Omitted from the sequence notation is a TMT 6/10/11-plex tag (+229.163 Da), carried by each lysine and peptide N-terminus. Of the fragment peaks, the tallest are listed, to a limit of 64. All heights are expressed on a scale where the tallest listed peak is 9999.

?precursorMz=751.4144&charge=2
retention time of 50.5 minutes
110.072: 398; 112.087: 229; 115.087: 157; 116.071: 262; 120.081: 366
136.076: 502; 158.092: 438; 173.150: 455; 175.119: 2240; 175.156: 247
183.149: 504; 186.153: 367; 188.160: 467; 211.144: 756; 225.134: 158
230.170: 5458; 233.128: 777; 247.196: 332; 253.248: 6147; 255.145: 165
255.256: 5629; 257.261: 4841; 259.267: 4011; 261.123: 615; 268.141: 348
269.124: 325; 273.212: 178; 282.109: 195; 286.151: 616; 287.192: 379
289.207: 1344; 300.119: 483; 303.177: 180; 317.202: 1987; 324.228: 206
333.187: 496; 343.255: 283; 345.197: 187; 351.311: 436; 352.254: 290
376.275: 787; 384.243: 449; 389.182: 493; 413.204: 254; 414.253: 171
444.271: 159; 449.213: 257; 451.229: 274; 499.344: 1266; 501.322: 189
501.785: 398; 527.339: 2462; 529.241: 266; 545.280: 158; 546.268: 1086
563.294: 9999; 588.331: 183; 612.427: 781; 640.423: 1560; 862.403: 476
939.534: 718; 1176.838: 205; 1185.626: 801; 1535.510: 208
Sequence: SPLLPSDPYQR (almost certain)
PTMs: only the fixed ones
Elemental formula: C65[13C]4H109N16[15N]O20
Calculated monoisotopic mass: 1500.8139 Da
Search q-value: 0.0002
Neutral mass: 1500.814 Da
Stretches of unproven order: P5-D7, P8-Y9
Peak identities:
110.072: 398 [unknown]; 112.087: 229 [Imm-R-NH3]; 115.087: 157 [unknown]; 116.071: 262 [unknown]; 120.081: 366 [unknown]
136.076: 502 [Imm-Y]; 158.092: 438 [y1-NH3]; 173.150: 455 [unknown]; 175.119: 2240 [y1]; 175.156: 247 [unknown]
183.149: 504 [unknown]; 186.153: 367 [unknown]; 188.160: 467 [unknown]; 211.144: 756 [unknown]; 225.134: 158 [unknown]
230.170: 5458 [intact tag]; 233.128: 777 [unknown]; 247.196: 332 [unknown]; 253.248: 6147 [unknown]; 255.145: 165 [unknown]
255.256: 5629 [unknown]; 257.261: 4841 [unknown]; 259.267: 4011 [unknown]; 261.123: 615 [unknown]; 268.141: 348 [unknown]
269.124: 325 [unknown]; 273.212: 178 [unknown]; 282.109: 195 [int PSD-H2O]; 286.151: 616 [y2-NH3]; 287.192: 379 [unknown]
289.207: 1344 [a1]; 300.119: 483 [int PSD]; 303.177: 180 [y2]; 317.202: 1987 [b1]; 324.228: 206 [int PLL]
333.187: 496 [unknown]; 343.255: 283 [unknown]; 345.197: 187 [unknown]; 351.311: 436 [unknown]; 352.254: 290 [unknown]
376.275: 787 [unknown]; 384.243: 449 [unknown]; 389.182: 493 [int PYQ]; 413.204: 254 [int LPSD]; 414.253: 171 [b2]
444.271: 159 [unknown]; 449.213: 257 [y3-NH3]; 451.229: 274 [unknown]; 499.344: 1266 [a3]; 501.322: 189 [unknown]
501.785: 398 [unknown]; 527.339: 2462 [b3]; 529.241: 266 [unknown]; 545.280: 158 [y4-H2O]; 546.268: 1086 [y4-NH3]
563.294: 9999 [y4]; 588.331: 183 [unknown]; 612.427: 781 [a4]; 640.423: 1560 [b4]; 862.403: 476 [y7]
939.534: 718 [b7]; 1176.838: 205 [unknown]; 1185.626: 801 [y10]; 1535.510: 208 [unknown]

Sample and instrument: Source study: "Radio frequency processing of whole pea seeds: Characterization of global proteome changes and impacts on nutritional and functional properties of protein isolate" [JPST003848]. Sample: Lathyrus oleraceus subsp. oleraceus. Protease for the digest: trypsin. Spectra from Q Exactive.